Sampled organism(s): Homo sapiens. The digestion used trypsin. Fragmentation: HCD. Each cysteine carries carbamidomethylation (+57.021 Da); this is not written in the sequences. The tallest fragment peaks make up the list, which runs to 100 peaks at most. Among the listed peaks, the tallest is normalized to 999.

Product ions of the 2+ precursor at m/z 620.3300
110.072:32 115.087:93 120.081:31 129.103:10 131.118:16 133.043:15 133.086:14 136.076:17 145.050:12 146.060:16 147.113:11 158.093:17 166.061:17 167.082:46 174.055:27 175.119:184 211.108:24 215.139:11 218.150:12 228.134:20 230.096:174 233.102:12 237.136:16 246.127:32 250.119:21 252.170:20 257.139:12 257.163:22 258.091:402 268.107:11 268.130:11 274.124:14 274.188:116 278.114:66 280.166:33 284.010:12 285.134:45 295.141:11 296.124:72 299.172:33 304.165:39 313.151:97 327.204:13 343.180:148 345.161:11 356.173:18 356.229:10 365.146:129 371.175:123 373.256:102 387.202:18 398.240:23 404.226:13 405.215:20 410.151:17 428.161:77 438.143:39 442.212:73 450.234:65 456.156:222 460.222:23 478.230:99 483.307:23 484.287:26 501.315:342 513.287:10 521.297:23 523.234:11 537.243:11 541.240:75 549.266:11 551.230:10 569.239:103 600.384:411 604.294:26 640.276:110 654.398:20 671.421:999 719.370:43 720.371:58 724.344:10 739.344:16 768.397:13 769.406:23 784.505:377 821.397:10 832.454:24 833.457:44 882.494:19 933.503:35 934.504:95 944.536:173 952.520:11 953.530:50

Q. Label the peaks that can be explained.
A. 133.043: imm. C(cam); 158.093: y1-17; 175.119: y1; 228.134: VQ internal; 230.096: PC-28 internal; 246.127: CI-28 internal; 257.163: y2-17; 258.091: PC internal; 268.130: a3; 274.124: CI internal; 274.188: y2; 278.114: b3-18; 296.124: b3; 299.172: AVQ internal; 327.204: VQV internal; 345.161: CIA internal; 356.229: y3-17; 371.175: PCI internal; 373.256: y3; 398.240: AVQV internal; 428.161: a4; 438.143: b4-18; 442.212: PCIA internal; 456.156: b4; 483.307: y4-18; 484.287: y4-17; 501.315: y4; 521.297: y9^2+; 541.240: a5; 551.230: b5-18; 569.239: b5; 600.384: y5; 640.276: b6; 654.398: y6-17; 671.421: y6; 739.344: b7; 784.505: y7; 944.536: y8

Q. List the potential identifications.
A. [Gln->pyro-Glu]-QSPCIAVQVVR (almost certain)

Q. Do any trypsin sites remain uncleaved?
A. Missed cleavages: none.

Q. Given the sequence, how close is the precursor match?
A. The deviation from the calculated m/z of 620.3293 is +1.1 ppm.

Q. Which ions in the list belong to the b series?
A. b3, b4, b5, b6 and b7.